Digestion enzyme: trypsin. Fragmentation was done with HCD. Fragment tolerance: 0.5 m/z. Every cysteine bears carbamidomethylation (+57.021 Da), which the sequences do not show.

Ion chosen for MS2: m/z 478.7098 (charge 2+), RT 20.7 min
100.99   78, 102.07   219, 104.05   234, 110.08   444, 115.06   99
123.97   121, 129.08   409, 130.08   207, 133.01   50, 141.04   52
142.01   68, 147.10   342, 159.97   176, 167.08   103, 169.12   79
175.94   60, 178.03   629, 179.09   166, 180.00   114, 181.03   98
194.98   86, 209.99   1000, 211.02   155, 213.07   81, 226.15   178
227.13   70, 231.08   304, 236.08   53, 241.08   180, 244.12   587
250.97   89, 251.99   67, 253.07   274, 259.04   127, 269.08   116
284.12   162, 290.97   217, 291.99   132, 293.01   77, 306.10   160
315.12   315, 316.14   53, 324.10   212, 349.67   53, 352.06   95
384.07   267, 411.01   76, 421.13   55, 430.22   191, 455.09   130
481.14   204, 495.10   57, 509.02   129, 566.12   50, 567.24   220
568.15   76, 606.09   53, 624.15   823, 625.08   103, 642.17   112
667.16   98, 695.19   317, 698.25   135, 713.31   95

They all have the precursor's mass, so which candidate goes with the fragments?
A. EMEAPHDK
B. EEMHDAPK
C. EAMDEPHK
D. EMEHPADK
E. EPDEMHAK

EEMHDAPK, choice B. Counting the matched b and y ions gives 4 for A, 11 for B, 3 for C, 6 for D and 3 for E.

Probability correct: 99%
Fragment matches:
y1 147.10
y2 244.12
y3 315.12
y4 430.22
y5 567.24
y5(2+) 284.12
y6 698.25
y6(2+) 349.67
b2 259.04
b5 642.17
b6 713.31
y1-H2O 129.08
y2-H2O 226.15
b2-H2O 241.08
b5-H2O 624.15
b6-H2O 695.19
a1 102.07
a2 231.08
immonium M 104.05
immonium H 110.08
y5+i 568.15
b5-H2O+i 625.08